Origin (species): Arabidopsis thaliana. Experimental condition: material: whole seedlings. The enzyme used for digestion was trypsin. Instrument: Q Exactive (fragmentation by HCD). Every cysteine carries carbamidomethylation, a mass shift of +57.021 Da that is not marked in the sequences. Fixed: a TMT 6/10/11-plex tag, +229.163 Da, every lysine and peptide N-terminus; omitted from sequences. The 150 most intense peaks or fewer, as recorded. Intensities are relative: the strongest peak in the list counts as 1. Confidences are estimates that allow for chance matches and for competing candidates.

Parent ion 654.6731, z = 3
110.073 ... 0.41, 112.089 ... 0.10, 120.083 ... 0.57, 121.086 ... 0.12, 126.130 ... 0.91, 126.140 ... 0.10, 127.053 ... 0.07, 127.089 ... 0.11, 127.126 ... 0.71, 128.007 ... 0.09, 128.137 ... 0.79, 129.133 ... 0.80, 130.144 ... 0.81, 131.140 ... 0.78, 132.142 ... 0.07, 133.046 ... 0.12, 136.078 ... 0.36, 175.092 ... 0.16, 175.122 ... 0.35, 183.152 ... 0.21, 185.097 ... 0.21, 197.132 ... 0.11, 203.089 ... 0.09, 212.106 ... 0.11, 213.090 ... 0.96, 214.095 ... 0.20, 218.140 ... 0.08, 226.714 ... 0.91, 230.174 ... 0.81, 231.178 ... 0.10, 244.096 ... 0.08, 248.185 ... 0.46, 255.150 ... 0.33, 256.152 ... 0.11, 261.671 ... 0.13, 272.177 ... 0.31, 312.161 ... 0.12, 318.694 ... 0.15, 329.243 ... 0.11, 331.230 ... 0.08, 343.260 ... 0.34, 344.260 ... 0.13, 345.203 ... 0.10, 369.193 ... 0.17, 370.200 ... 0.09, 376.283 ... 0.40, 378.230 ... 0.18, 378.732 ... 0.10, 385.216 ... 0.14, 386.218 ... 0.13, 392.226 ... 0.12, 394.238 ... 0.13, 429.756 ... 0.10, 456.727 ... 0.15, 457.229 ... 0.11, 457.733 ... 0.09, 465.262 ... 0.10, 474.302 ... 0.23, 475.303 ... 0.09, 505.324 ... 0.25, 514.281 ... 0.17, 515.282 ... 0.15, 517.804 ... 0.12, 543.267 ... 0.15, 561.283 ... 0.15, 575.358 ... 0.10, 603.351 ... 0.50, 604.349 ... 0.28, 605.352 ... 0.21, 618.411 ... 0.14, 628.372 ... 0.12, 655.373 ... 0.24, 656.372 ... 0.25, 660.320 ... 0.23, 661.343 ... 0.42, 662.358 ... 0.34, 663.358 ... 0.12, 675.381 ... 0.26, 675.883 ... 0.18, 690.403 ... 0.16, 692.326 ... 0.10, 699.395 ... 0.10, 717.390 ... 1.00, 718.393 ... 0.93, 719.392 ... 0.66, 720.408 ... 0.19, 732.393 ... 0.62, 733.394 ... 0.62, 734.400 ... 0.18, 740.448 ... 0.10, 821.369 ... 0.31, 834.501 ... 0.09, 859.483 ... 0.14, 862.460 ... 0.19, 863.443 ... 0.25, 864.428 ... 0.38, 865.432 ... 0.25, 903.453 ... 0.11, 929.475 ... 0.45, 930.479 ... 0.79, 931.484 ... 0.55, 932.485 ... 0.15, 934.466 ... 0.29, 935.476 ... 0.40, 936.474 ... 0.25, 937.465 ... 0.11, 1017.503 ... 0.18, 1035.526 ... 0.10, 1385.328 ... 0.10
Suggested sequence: IMENPDVAMAFQNPR
Estimated probability: 0.99
Mods: only the fixed ones
Mass error: +13.9 ppm
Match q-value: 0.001
Residues the ladder does not order: P5-D6, Q12-N13
Fragment matches: {"175.122": "y(1)", "272.177": "y(2)", "514.281": "y(4)", "661.343": "y(5)", "732.393": "y(6)", "863.443": "y(7)", "934.466": "y(8)", "343.260": "b(1)", "474.302": "b(2)", "603.351": "b(3)", "717.390": "b(4)", "929.475": "b(6)", "255.150": "y(2)-NH3", "369.193": "y(3)-NH3", "185.097": "y(3)-NH3++", "575.358": "a(3)", "312.161": "internal-PDV", "112.089": "Imm-R-NH3", "120.083": "Imm-F", "230.174": "whole tag", "126.130": "reporter ion", "127.126": "reporter ion", "128.137": "reporter ion", "129.133": "reporter ion", "130.144": "reporter ion", "131.140": "reporter ion", "121.086": "Imm-F iso1", "132.142": "reporter ion iso1", "231.178": "whole tag iso1", "256.152": "y(2)-NH3 iso1", "344.260": "b(1) iso1", "370.200": "y(3)-NH3 iso1", "475.303": "b(2) iso1", "604.349": "b(3) iso1", "605.352": "b(3) iso2", "662.358": "y(5) iso1", "663.358": "y(5) iso2", "718.393": "b(4) iso1", "719.392": "b(4) iso2"}